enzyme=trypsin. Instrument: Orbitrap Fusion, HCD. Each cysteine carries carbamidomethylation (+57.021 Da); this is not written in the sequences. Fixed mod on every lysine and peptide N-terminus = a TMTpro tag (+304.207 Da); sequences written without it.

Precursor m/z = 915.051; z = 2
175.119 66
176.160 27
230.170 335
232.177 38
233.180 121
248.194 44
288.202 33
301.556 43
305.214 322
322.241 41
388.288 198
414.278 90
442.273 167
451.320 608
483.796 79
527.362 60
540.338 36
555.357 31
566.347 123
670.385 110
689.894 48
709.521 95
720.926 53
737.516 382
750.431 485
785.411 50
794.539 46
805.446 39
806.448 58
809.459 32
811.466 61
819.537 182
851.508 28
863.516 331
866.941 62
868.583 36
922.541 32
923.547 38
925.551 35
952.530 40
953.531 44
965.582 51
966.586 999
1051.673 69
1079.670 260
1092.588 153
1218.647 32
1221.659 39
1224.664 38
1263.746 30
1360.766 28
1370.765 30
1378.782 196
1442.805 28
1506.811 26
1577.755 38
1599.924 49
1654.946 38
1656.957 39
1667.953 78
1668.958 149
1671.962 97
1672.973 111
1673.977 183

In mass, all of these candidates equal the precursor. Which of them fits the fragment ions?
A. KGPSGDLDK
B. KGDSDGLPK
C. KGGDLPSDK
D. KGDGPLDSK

C

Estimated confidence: high
Annotation: tag ion (305.214); y1 (451.320); b4(2+) (483.796); b5(2+) (540.338); y2 (566.347); b8(2+) (689.894); a1 (709.521); b1 (737.516); y4 (750.431); b2 (794.539); y5 (863.516); b4 (966.586); a5 (1051.673); b5 (1079.670); y8 (1092.588); b7 (1263.746); b8-18 (1360.766); b8 (1378.782)